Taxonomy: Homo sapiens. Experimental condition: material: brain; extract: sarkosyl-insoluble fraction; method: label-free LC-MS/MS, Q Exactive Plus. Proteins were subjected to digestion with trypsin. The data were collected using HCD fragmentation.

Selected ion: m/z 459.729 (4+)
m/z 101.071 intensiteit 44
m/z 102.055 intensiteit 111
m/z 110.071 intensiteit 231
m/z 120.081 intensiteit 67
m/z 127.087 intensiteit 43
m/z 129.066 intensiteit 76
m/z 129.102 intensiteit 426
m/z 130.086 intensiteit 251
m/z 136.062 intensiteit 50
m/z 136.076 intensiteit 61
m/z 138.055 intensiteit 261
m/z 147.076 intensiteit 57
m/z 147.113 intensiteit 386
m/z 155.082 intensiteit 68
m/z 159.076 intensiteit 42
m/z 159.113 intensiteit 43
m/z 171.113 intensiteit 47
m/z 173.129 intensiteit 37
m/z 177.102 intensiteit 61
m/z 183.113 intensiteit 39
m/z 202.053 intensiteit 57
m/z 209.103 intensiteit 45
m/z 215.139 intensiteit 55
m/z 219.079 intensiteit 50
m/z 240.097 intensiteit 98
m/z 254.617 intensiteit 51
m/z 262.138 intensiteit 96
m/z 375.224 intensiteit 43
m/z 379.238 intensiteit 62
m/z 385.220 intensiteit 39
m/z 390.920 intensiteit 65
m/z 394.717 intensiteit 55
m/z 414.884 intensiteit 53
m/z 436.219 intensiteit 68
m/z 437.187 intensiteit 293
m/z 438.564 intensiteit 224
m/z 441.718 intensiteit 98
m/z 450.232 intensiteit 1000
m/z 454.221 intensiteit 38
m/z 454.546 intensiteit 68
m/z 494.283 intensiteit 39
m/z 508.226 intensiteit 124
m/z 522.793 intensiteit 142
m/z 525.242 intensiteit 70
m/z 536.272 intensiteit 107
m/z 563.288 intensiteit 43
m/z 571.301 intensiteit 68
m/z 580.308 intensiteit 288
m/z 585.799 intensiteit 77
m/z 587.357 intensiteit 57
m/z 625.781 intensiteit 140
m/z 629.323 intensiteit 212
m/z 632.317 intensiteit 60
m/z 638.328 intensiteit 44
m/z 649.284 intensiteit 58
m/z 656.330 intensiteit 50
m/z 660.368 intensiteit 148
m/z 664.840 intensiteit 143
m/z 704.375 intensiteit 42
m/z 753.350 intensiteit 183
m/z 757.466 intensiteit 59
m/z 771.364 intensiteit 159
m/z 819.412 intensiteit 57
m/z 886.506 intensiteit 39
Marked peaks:
147.113	y1 +K
536.272	y9^2
629.323	y11^2 +SV
664.840	y12^2 +A
209.103	b2 +HA
437.187	b4 +NN
508.226	b5 +A
254.617	b5^2
129.102	y1-18
130.086	y1-17
102.055	immonium E
110.071	immonium H
Peptide call: HANNAASVHRAAESC(cam)IK
Conf.: fairly confident, 90%
Chemical formula: C74H122N28O25S
Share of listed intensity explained: 32%
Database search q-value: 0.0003
Organism: Homo sapiens
Observed mass: 1834.887 Da
Order taken from the database: H1-A2, S7-V8, H9-I16